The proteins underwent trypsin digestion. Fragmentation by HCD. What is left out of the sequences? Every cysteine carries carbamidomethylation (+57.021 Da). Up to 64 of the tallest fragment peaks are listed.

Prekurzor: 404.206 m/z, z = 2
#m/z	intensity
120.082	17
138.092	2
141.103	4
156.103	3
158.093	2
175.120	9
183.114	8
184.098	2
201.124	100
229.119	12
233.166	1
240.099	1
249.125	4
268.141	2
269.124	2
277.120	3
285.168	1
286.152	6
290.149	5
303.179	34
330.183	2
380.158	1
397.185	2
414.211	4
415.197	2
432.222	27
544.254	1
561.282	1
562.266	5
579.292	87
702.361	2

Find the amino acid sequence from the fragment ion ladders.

Given a precursor m/z of 404.206 and a charge of 2+, the neutral mass equals 806.397 Da.

y series (read from the C-terminus; start 19.018, water plus a proton):
y1 175.120: +156.102 = R
y2 303.179: +128.059 = Q
y3 432.222: +129.043 = E
y4 579.292: +147.070 = F
Step from the last y ion to MH+: 228.11 = a gap consistent with D + L/I, or E + V, or M + P

Result: (228.11 Da)FEQR, incomplete where a mass is shown.

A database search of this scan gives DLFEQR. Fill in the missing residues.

The gap of 228.11 is DL, calculated 228.111.
The whole peptide comes to 806.392 Da, against 806.397 measured.

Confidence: 95%
Assignments: 201.124: a2; 579.292: y4; 303.179: y2; 432.222: y3; 120.082: immonium F; 229.119: b2; 175.120: y1; 286.152: y2-NH3; 290.149: y4^2+; 562.266: y4-NH3; 414.211: y3-H2O; 249.125: internal FE-CO; 277.120: internal FE; 415.197: y3-NH3; 158.093: y1-NH3; 285.168: y2-H2O; 561.282: y4-H2O